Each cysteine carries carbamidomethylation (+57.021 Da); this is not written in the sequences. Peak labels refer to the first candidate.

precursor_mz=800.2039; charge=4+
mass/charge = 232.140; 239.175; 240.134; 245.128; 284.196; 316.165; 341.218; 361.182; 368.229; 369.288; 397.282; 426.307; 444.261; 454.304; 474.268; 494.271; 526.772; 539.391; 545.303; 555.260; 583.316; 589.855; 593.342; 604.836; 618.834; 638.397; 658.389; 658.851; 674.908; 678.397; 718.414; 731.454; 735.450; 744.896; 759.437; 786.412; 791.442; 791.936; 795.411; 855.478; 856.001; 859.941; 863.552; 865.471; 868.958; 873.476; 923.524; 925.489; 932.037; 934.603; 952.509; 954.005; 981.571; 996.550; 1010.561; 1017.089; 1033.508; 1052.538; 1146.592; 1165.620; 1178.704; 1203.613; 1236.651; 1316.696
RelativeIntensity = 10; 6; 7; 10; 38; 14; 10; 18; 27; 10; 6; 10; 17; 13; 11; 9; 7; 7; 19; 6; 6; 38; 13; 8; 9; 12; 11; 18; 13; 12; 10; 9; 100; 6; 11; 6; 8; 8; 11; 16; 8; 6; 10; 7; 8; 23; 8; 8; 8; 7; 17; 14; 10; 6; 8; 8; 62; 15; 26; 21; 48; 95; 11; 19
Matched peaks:
ion	m/z
y(6)+	638.397
y(7)+ +P	735.450
y(7)++	368.229
y(8)+ +K	863.552
y(11)+ +PFA	1178.704
y(11)++	589.855
y(13)++ +GI	674.908
y(14)++ +L	731.454
b(16)++	868.958
b(18)++ +LG	954.005
b(19)++ +I	1010.561
y(7)-NH3+	718.414
b(3)-NH3+	316.165
internal LGI	284.196
internal PFAK	444.261
Assignment: GKFVHLTDIKAGAHNFLGIPFAKPPVGPLR
P(correct): 60%
Alternative assignments: n/a
Observed mass: 3196.786 Da

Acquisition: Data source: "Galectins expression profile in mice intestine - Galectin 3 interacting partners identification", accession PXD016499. Organism(s): Mus musculus. Sample details: strain: C57BL/6; material: jejunum enterocytes. The peptides result from digestion with trypsin. The fragmentation method was HCD.